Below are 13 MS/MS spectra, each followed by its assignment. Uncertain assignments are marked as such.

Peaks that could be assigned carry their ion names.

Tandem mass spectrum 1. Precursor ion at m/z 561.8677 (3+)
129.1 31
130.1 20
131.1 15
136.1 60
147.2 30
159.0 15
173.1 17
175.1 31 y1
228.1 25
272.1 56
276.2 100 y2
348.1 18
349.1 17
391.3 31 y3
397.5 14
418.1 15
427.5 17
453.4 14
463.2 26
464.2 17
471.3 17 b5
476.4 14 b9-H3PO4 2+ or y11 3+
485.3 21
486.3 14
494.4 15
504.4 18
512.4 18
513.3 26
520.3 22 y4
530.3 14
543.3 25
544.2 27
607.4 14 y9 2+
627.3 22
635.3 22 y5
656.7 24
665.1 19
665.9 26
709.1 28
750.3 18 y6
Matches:
1. ASVRGS[Phospho]S[Phospho]EDDEDTR [75%]
2. AS[Phospho]VRGSS[Phospho]EDDEDTR [10%]
3. AS[Phospho]VRGS[Phospho]SEDDEDTR [10%]
These differ only in where the modification sits.

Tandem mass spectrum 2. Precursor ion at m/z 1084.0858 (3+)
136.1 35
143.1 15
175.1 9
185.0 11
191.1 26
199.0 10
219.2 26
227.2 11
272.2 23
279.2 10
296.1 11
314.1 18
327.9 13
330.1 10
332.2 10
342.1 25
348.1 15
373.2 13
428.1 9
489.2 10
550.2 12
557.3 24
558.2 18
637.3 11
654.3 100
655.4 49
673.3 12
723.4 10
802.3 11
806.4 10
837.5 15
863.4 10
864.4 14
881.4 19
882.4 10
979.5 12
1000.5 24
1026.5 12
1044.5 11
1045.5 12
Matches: no peptide assigned

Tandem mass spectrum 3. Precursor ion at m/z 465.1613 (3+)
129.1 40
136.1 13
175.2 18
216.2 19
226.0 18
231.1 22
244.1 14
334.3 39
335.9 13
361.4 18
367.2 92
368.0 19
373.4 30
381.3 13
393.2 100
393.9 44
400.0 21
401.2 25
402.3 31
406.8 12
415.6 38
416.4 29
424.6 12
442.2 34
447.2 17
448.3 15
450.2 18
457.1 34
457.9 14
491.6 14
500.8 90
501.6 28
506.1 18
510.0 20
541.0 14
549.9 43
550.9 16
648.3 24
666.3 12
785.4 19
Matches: no confident match

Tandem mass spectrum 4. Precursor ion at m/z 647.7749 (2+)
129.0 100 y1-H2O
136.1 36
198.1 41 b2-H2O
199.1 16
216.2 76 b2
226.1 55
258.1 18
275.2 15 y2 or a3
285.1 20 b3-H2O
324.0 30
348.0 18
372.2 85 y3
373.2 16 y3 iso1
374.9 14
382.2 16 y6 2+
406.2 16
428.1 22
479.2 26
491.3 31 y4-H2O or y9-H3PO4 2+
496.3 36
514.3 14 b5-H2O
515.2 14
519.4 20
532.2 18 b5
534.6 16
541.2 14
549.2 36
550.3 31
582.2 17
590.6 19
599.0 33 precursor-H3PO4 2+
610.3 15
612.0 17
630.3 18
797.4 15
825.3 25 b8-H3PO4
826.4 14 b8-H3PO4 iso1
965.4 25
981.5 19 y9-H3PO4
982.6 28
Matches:
1. SKSDNS[Phospho]SHPQK [45%]
2. SKSDNSS[Phospho]HPQK [30%]
3. SKS[Phospho]DNSSHPQK [20%]
These differ only in where the modification sits.

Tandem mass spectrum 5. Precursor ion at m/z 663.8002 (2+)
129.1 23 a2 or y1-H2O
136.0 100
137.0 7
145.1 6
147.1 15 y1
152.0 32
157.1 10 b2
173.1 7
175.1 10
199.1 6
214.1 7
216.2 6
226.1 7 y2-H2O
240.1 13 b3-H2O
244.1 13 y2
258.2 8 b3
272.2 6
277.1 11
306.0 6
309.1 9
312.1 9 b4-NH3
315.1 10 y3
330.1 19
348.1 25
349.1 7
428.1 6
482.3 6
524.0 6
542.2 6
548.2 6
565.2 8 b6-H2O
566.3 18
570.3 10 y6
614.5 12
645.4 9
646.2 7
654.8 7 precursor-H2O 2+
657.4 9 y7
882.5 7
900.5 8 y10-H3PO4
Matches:
1. GVTAS[Phospho]SSSPASAPK [35%]
2. GVTASS[Phospho]SSPASAPK [20%]
3. GVTASSS[Phospho]SPASAPK [20%]
4. GVT[Phospho]ASSSSPASAPK [15%]
These differ only in where the modification sits.

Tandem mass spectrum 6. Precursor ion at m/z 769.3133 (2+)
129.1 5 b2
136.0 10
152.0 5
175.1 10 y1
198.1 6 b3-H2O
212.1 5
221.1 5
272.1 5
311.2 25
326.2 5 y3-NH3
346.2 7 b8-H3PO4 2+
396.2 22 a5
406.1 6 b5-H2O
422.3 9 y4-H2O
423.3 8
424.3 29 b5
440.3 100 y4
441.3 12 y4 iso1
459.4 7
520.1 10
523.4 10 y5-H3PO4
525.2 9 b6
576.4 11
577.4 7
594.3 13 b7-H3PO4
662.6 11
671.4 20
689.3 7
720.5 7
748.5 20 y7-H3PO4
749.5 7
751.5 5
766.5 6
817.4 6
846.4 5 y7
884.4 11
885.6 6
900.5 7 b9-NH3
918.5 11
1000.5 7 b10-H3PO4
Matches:
1. GASAHTS[Phospho]PQT[Phospho]PPAR [95%]

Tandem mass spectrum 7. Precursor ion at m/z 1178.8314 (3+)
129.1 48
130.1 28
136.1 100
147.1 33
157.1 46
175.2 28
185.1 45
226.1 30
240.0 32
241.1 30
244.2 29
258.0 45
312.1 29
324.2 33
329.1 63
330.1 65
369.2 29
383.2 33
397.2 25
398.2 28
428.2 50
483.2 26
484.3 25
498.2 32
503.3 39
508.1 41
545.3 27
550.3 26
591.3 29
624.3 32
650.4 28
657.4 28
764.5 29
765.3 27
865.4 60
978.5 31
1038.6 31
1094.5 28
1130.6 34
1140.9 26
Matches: no confident match

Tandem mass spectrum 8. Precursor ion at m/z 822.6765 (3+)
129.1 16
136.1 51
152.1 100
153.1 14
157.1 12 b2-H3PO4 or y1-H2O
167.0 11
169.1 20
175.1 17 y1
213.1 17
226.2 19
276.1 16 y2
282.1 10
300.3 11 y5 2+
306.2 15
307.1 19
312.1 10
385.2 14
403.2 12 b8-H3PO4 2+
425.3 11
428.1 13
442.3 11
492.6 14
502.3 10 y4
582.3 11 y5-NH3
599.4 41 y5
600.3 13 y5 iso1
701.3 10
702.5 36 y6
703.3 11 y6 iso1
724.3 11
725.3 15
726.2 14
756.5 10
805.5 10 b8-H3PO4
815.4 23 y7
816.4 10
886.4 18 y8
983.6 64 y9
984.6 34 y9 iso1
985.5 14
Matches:
1. SS[Phospho]PVNNHSS[Phospho]PSQTPALCPPETR [50%]
2. SS[Phospho]PVNNHSSPS[Phospho]QTPALCPPETR [15%]
3. S[Phospho]SPVNNHSS[Phospho]PSQTPALCPPETR [10%]
4. SS[Phospho]PVNNHSSPSQT[Phospho]PALCPPETR [10%]
These differ only in where the modification sits.

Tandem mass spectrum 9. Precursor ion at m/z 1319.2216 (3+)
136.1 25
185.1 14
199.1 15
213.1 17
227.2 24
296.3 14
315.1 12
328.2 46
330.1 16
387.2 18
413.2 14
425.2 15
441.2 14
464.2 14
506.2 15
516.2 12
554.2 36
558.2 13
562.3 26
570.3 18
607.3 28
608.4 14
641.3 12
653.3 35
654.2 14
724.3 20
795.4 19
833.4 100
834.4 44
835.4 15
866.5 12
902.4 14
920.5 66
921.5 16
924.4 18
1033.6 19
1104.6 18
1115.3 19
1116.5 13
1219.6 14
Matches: unknown

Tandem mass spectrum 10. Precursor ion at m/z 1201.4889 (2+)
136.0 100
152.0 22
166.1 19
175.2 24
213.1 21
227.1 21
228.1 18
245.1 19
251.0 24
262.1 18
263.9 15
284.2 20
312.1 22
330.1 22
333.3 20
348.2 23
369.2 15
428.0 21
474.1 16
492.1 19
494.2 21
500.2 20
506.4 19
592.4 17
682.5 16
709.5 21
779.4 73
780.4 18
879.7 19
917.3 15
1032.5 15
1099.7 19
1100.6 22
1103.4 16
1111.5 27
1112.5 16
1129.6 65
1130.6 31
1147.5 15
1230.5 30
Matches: no confident match

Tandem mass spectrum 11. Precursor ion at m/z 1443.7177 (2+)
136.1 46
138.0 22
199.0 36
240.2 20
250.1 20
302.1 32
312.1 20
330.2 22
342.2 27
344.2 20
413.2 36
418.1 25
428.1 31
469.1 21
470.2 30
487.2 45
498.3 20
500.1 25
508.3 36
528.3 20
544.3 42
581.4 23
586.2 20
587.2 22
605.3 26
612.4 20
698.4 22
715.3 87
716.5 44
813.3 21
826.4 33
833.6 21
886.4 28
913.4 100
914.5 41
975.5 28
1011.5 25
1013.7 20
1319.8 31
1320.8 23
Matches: unknown

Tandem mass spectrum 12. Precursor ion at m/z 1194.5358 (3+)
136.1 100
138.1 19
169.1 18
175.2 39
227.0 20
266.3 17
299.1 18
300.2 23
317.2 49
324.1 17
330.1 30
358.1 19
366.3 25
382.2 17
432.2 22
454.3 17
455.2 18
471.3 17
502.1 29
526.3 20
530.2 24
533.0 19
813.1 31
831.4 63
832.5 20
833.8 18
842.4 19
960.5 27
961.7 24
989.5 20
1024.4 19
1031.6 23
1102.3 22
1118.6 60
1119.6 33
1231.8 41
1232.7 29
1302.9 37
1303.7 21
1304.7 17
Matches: not identified

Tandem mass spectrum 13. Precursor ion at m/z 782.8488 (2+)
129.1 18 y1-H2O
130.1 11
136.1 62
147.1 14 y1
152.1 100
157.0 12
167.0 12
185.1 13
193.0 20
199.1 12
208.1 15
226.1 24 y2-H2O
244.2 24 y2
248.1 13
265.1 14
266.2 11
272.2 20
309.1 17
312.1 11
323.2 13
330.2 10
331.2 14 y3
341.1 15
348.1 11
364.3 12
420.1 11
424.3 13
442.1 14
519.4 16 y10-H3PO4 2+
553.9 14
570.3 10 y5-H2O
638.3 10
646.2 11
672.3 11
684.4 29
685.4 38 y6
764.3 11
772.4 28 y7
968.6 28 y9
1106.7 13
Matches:
1. GTPSSS[Phospho]PVSPQESPK [70%]
2. GT[Phospho]PSSSPVSPQESPK [10%]
3. GTPS[Phospho]SSPVSPQESPK [5%]
4. GTPSS[Phospho]SPVSPQESPK [5%]
These differ only in where the modification sits.

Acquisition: Biological source: Mus musculus. MS/MS acquired on Orbitrap Fusion Lumos. Expect fragment mass errors of up to 0.5 m/z.